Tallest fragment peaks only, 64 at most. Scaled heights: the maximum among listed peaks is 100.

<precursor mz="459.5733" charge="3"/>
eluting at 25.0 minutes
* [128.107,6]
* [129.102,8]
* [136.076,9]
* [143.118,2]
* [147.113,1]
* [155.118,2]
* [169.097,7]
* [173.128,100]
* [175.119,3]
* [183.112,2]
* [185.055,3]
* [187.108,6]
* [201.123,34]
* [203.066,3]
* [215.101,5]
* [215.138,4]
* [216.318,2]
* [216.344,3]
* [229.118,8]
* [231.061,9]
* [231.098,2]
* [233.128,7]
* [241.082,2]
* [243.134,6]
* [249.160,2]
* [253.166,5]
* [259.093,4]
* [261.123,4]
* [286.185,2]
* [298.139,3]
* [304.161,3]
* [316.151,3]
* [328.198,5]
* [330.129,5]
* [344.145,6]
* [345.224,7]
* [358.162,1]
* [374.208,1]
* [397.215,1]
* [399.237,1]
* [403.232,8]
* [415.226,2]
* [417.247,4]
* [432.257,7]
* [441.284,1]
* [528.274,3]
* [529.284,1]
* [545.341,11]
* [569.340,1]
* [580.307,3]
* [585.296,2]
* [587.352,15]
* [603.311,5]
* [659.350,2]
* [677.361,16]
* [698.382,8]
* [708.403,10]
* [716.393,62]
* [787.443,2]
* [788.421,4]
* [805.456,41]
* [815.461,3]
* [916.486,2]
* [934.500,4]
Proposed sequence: VDDLEPYIERK, confident
PTMs: none | Formula: C61H97N15O21 | Precursor error: -0.2 ppm | Matched intensity: 27% | Bonds covered: 8 of 10 | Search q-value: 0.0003 | Precursor neutral mass: 1375.698 Da | Termini: one end was not made by the enzyme
Fragment annotation: 147.113 = y(1) +K, 432.257 = y(3) +ER, 545.341 = y(4) +I, 708.403 = y(5) +Y, 805.456 = y(6) +P, 403.232 = y(6)++, 934.500 = y(7) +E, 215.101 = b(2) +VD, 330.129 = b(3) +D, 129.102 = y(1)-H2O, 286.185 = y(2)-NH3, 415.226 = y(3)-NH3, 787.443 = y(6)-H2O, 916.486 = y(7)-H2O, 187.108 = a(2), 344.145 = internal-DDL, 358.162 = internal-DLE, 374.208 = internal-PYI, 399.237 = internal-IER, 659.350 = internal-PYIER, 136.076 = immonium Y

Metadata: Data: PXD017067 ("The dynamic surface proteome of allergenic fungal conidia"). The digesting enzyme was trypsin. Spectra from Q Exactive.